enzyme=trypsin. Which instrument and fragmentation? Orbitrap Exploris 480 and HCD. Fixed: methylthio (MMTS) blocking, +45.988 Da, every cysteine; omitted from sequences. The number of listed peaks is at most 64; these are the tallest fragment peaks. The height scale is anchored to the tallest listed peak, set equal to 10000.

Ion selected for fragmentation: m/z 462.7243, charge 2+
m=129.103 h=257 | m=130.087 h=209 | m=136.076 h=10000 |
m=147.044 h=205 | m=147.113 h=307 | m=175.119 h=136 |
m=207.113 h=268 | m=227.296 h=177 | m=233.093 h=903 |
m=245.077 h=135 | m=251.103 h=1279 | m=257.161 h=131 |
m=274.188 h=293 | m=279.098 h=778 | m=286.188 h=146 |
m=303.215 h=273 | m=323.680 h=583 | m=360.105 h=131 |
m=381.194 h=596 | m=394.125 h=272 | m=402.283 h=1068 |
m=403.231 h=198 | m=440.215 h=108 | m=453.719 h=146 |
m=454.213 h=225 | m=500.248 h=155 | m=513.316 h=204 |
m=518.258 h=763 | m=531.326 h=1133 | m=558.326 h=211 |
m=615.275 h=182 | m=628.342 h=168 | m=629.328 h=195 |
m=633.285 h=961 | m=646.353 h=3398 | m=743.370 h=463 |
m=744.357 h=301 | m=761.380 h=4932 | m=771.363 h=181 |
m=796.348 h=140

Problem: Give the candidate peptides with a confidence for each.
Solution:
- YDDEVRK (prob. 99%)

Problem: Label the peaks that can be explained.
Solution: {"y1+": 147.113, "y2+": 303.215, "y3+": 402.283, "y4+": 531.326, "y5+": 646.353, "y5++": 323.680, "y6+": 761.380, "y6++": 381.194, "b2+": 279.098, "b3+": 394.125, "y1-H2O+": 129.103, "y1-NH3+": 130.087, "y2-NH3+": 286.188, "y4-H2O+": 513.316, "y4-H2O++": 257.161, "y5-H2O+": 628.342, "y5-NH3+": 629.328, "y6-H2O+": 743.370, "y6-NH3+": 744.357, "a2+": 251.103, "precursor-H2O++": 453.719, "precursor-NH3++": 454.213, "internal DE": 245.077, "internal DDE": 360.105, "internal DEVR": 500.248, "imm. Y": 136.076}

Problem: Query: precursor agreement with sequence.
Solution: Against the calculated m/z of 462.7247, the error is -0.9 ppm.

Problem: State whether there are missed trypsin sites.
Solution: 1 missed, following R6.

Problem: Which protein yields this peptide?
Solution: Ribulose bisphosphate carboxylase/oxygenase activase, chloroplastic (RCA, P10896), residues 353 to 359; number of other genes with the same peptide: 1.

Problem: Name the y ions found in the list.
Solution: y1, y2, y3, y4, y5 and y6.